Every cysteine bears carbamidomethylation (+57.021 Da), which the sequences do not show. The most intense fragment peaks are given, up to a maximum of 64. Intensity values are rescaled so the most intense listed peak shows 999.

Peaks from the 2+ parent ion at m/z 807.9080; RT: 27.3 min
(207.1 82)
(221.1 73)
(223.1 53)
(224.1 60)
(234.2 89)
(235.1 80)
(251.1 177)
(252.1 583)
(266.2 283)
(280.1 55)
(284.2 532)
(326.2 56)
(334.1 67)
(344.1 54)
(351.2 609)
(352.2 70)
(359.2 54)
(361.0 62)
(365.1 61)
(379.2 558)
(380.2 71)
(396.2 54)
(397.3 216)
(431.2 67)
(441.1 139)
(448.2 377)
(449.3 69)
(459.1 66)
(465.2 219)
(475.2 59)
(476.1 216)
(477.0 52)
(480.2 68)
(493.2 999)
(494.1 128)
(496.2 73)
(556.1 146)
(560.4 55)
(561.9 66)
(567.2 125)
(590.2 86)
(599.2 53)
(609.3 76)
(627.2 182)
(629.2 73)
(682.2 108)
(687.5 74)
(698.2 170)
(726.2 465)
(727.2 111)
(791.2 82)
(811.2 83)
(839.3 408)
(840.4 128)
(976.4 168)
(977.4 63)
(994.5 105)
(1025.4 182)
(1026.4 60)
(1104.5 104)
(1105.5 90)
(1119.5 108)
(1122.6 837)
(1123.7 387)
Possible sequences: {"AGLHNPPMDDAVIHK": "99%"}
Modified residues: none; Theoretical neutral mass: 1613.7984 Da; Matched intensity: 56%; Species: Bacillus subtilis; Residues whose order the peaks leave open: A1-H4, P7-D9, H14-K15
Peak assignments:
(207.1 82) "?"
(221.1 73) "?"
(223.1 53) "?"
(224.1 60) "b3-H2O"
(234.2 89) "?"
(235.1 80) "?"
(251.1 177) "?"
(252.1 583) "?"
(266.2 283) "y2-H2O"
(280.1 55) "?"
(284.2 532) "y2"
(326.2 56) "?"
(334.1 67) "?"
(344.1 54) "?"
(351.2 609) "a4"
(352.2 70) "?"
(359.2 54) "?"
(361.0 62) "b4-H2O"
(365.1 61) "?"
(379.2 558) "b4"
(380.2 71) "?"
(396.2 54) "?"
(397.3 216) "y3"
(431.2 67) "?"
(441.1 139) "?"
(448.2 377) "?"
(449.3 69) "?"
(459.1 66) "?"
(465.2 219) "a5"
(475.2 59) "b5-H2O"
(476.1 216) "b5-NH3"
(477.0 52) "b5-NH3 13C"
(480.2 68) "?"
(493.2 999) "b5"
(494.1 128) "b5 13C"
(496.2 73) "y4"
(556.1 146) "?"
(560.4 55) "?"
(561.9 66) "y10++"
(567.2 125) "y5"
(590.2 86) "b6"
(599.2 53) "?"
(609.3 76) "?"
(627.2 182) "?"
(629.2 73) "?"
(682.2 108) "y6"
(687.5 74) "?"
(698.2 170) "?"
(726.2 465) "?"
(727.2 111) "?"
(791.2 82) "?"
(811.2 83) "?"
(839.3 408) "?"
(840.4 128) "?"
(976.4 168) "?"
(977.4 63) "?"
(994.5 105) "?"
(1025.4 182) "y9"
(1026.4 60) "y9 13C"
(1104.5 104) "y10-H2O"
(1105.5 90) "y10-H2O 13C"
(1119.5 108) "b11"
(1122.6 837) "y10"
(1123.7 387) "y10 13C"

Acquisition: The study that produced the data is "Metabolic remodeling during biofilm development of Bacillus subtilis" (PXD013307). The sample was obtained from Bacillus subtilis subsp. subtilis NCIB 3610 = ATCC 6051 = DSM 10. Time-resolved study of metabolic remodeling during pellicle biofilm development in Bacillus subtilis, combining metabolomics, transcriptomics and proteomics. Biofilm cells were sampled at time points from 8 to 32 hours of growth; these runs are proteomic analyses of late biofilm time points. Experimental condition: strain: NCIB 3610; material: pellicle biofilm cells; time: 28 h. Digested with trypsin. Fragmentation by HCD. Fragment tolerance: 0.5 m/z.